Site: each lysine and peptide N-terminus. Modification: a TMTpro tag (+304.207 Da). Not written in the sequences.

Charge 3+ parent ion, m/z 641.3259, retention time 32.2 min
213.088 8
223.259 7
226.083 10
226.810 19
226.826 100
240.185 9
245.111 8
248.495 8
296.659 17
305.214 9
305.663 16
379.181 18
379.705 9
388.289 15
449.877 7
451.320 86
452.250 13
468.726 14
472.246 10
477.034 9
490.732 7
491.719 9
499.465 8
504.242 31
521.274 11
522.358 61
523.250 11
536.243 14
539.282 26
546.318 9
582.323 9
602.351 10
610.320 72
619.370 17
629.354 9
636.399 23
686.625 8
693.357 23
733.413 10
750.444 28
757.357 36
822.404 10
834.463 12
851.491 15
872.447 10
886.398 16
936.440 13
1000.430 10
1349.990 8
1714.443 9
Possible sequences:
* M(ox)SAM(ox)ENATNNAK | 99%
PTMs: oxidation on M1 and oxidation on M4 | Calculated mass: 1920.9530 Da | Precursor mass error: +1.5 ppm | Cleavages seen: 10 of 11 | Source protein: ATP synthase gamma chain (atpG, Q6MGM6)
Fragment assignments:
451.320: y1 +K
522.358: y2 +A
636.399: y3 +N
750.444: y4 +N
851.491: y5 +T
452.250: b1 +M(ox)
539.282: b2 +S
610.320: b3 +A
757.357: b4 +M(ox)
886.398: b5 +E
619.370: y3-NH3
733.413: y4-NH3
834.463: y5-NH3
521.274: b2-H2O
546.318: b3-CH4SO
693.357: b4-CH4SO
822.404: b5-CH4SO
936.440: b6-CH4SO
582.323: a3
305.214: whole tag

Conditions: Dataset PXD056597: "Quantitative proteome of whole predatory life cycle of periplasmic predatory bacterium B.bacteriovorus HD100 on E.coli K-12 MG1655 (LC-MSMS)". The sample comes from Bdellovibrio bacteriovorus HD100. Experimental condition: strain: HD100 and K-12 MG1655; material: cell pellet; genotype: wild type; medium: Ca/HEPES buffer. The digesting enzyme was trypsin. Mass spectrometer used: Orbitrap Fusion Lumos.